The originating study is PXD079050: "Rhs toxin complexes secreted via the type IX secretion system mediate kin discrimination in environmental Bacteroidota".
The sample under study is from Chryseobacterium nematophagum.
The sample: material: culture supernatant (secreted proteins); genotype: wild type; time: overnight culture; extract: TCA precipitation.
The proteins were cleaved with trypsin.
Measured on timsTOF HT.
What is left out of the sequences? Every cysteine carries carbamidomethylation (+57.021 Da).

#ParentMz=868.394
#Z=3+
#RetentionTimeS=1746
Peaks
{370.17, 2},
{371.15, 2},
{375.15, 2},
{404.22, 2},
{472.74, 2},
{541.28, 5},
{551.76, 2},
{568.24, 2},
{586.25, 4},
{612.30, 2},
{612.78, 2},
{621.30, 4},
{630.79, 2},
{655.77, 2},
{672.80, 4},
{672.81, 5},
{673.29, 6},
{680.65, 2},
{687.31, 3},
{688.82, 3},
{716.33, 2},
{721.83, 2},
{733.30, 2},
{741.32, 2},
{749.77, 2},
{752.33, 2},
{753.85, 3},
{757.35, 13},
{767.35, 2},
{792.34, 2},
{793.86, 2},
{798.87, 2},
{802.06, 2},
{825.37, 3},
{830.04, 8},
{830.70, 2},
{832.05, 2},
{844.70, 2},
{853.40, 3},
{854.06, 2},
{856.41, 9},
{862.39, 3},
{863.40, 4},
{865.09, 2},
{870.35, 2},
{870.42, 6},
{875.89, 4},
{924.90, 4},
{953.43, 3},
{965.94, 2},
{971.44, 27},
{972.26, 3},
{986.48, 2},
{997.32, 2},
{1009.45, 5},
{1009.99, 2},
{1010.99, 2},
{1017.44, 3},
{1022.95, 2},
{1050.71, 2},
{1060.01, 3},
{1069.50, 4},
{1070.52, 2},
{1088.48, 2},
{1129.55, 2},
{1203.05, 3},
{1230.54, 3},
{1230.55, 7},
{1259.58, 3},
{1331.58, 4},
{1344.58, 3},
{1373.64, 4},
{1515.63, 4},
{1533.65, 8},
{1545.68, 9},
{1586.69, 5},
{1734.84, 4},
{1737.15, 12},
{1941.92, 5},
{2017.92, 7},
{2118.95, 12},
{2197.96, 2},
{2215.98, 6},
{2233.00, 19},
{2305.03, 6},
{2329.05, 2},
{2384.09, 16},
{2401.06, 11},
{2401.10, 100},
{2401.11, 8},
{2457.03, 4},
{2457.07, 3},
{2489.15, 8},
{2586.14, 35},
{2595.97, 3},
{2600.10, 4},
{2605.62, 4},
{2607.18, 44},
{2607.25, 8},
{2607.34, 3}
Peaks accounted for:
2401.10 y21
971.44 y8
2233.00 y19
2384.09 y21-NH3
757.35 y6
2118.95 y18
856.41 y7
830.04 y22 3+
1533.65 b14
2017.92 y17
673.29 b7
2215.98 y19-NH3
1586.69 y13
541.28 y4
1009.45 y17 2+
1373.64 b13
2457.03 b22
586.25 b6
1515.63 b14-H2O
672.80 y11 2+
621.30 b12-H2O 2+
687.31 b13 2+
1259.58 b12
1344.58 y11
862.39 precursor-H2O 3+
1230.54 y10
953.43 y8-H2O
1017.44 b10
793.86 y13 2+
404.22 y3
965.94 y16 2+
370.17 y6-H2O 2+
1070.52 y9
568.24 b6-H2O
1022.95 b19-H2O 2+
371.15 b4
Best candidate: N[+0.9840]SPANTSTKDLENCVDVSEHQEK
Match confidence: moderate, 80%
Alternative assignments: NSPAN[+0.9840]TSTKDLENCVDVSEHQEK (very weak, 15%)
These differ only in where the modification sits.
Source protein: Thiol-activated cytolysin (D1632_04110, A0A3M7LGC3)
Position in protein: 54-76
Precursor neutral mass: 2602.160 Da